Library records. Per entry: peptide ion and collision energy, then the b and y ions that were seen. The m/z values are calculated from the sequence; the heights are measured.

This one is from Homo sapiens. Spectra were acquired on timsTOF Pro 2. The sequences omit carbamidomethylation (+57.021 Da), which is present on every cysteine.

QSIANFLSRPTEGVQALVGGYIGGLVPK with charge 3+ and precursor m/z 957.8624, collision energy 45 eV
570.361 18 y(6)
928.020 39 y(19)++
1017.548 37 b(9)
1049.586 18 y(21)++
1059.620 44 y(11)
1172.704 18 y(12)
1236.684 100 y(24)++
1243.741 18 y(13)
1401.712 56 b(13)
1500.781 21 b(14)

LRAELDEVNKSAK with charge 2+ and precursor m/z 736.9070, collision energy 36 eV
305.182 84 y(3)
646.388 100 y(6)
698.383 91 b(6)
775.431 59 y(7)
827.426 37 b(7)
926.494 43 b(8)
1040.537 15 b(9)
1168.632 15 b(10)
1203.622 16 y(11)

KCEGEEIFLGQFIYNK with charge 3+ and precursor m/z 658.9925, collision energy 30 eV
406.719 32 y(6)++
435.229 52 y(7)++
491.771 100 y(8)++
537.303 24 y(4)
621.848 47 y(10)++
812.430 23 y(6)
846.366 8 b(7)
869.452 22 y(7)
982.536 34 y(8)
1129.604 9 y(9)
1242.688 20 y(10)

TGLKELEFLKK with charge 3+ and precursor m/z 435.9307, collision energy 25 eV
275.208 61 y(2)
386.216 47 b(7)++
388.292 20 y(3)
389.247 70 y(6)++
400.255 33 b(4)
517.816 34 y(8)++
529.298 100 b(5)
535.360 86 y(4)
574.358 33 y(9)++
602.869 52 y(10)++
642.382 66 b(6)
664.403 83 y(5)
771.425 84 b(7)
777.487 33 y(6)
906.529 16 y(7)
918.493 16 b(8)
1031.577 34 b(9)

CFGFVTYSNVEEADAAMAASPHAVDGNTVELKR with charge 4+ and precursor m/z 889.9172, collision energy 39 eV
365.128 88 b(3)
416.298 26 y(3)
458.764 100 y(8)++
512.196 49 b(4)
611.265 42 b(5)
644.409 49 y(5)
669.860 29 y(12)++
712.312 29 b(6)
718.386 17 y(13)++
745.457 13 y(6)
761.902 81 y(14)++
797.421 39 y(15)++
832.939 34 y(16)++
875.376 70 b(7)
898.460 60 y(17)++
916.521 34 y(8)
933.978 84 y(18)++
969.497 61 y(19)++
1027.010 48 y(20)++
1031.548 13 y(9)
1062.529 68 y(21)++
1076.451 17 b(9)
1127.050 55 y(22)++
1130.616 17 y(10)
1178.504 29 b(22)++
1191.571 51 y(23)++
1201.654 66 y(11)
1241.106 68 y(24)++
1304.562 55 b(11)
1338.712 31 y(12)
1341.643 56 y(26)++
1423.175 68 y(27)++
1433.604 64 b(12)
1435.765 18 y(13)

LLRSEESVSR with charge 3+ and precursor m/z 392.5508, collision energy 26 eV
361.219 68 y(3)
448.251 65 y(4)
531.781 64 y(9)++
577.294 100 y(5)
599.351 62 b(5)
815.426 31 b(7)

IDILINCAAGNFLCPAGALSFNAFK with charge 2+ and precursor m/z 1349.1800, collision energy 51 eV
294.181 100 y(2)
342.202 27 b(3)
365.218 31 y(3)
455.286 59 b(4)
479.261 14 y(4)
626.330 40 y(5)
713.362 25 y(6)
897.483 34 y(8)
913.481 12 b(8)
954.504 75 y(9)
984.518 73 b(9)
1122.594 12 y(11)
1282.625 27 y(12)
1395.709 25 y(13)
1656.820 14 y(15)

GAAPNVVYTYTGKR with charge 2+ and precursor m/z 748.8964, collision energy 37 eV
297.156 22 b(4)
303.214 8 y(2)
360.235 8 y(3)
461.283 35 y(4)
510.267 15 b(6)
609.336 18 b(7)
624.346 33 y(5)
725.394 22 y(6)
772.399 40 b(8)
888.457 67 y(7)
987.526 100 y(8)
1086.594 28 y(9)
1200.637 30 y(10)
1297.690 16 y(11)